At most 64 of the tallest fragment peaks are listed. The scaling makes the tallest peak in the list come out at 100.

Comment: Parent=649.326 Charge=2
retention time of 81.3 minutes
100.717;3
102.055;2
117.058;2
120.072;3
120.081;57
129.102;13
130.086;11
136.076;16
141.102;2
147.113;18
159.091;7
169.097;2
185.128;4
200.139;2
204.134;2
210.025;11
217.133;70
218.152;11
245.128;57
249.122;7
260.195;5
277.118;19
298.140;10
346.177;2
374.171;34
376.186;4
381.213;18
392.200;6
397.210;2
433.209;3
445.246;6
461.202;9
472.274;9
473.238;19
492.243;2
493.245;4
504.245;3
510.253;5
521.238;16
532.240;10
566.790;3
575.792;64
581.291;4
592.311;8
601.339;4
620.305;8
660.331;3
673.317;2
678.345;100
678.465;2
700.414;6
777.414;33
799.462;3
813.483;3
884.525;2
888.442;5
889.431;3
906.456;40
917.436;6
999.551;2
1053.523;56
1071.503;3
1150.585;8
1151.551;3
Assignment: FPFEVPAEYAK [very strong]
Intensity explained: 90%
Bond coverage: 10 of 10
Annotation:
100.717;3 unknown
102.055;2 imm. E
117.058;2 unknown
120.072;3 unknown
120.081;57 imm. F
129.102;13 y1-H2O
130.086;11 y1-NH3
136.076;16 imm. Y
141.102;2 int. PA-CO
147.113;18 y1
159.091;7 unknown
169.097;2 int. PA
185.128;4 unknown
200.139;2 y2-H2O
204.134;2 unknown
210.025;11 unknown
217.133;70 a2
218.152;11 y2
245.128;57 b2
249.122;7 int. FE-CO
260.195;5 unknown
277.118;19 int. FE
298.140;10 int. PAE
346.177;2 unknown
374.171;34 int. PFE
376.186;4 int. FEV
381.213;18 y3
392.200;6 b3
397.210;2 int. EVPA
433.209;3 unknown
445.246;6 unknown
461.202;9 int. PAEY
472.274;9 unknown
473.238;19 int. PFEV
492.243;2 y4-H2O
493.245;4 a4
504.245;3 unknown
510.253;5 y4
521.238;16 b4
532.240;10 int. PAEYA
566.790;3 y10-H2O 2+
575.792;64 y10 2+
581.291;4 y5
592.311;8 a5
601.339;4 unknown
620.305;8 b5
660.331;3 y6-H2O
673.317;2 unknown
678.345;100 y6
678.465;2 unknown
700.414;6 unknown
777.414;33 y7
799.462;3 unknown
813.483;3 unknown
884.525;2 unknown
888.442;5 y8-H2O
889.431;3 y8-NH3
906.456;40 y8
917.436;6 b8
999.551;2 unknown
1053.523;56 y9
1071.503;3 unknown
1150.585;8 y10
1151.551;3 b10

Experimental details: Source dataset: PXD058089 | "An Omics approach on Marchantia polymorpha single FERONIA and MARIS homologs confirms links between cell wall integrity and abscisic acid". Species: Marchantia polymorpha. Conditions of this sample: run type: fraction series; material: thallus with rhizoids; pooled conditions: Tak-1, Tak-2, Mpfer-1, Mpmri-1; extract: strong cation exchange fractionation; fraction: SCX fraction 7. Digestion was done with trypsin. MS instrument: Q Exactive Plus | fragmentation: HCD.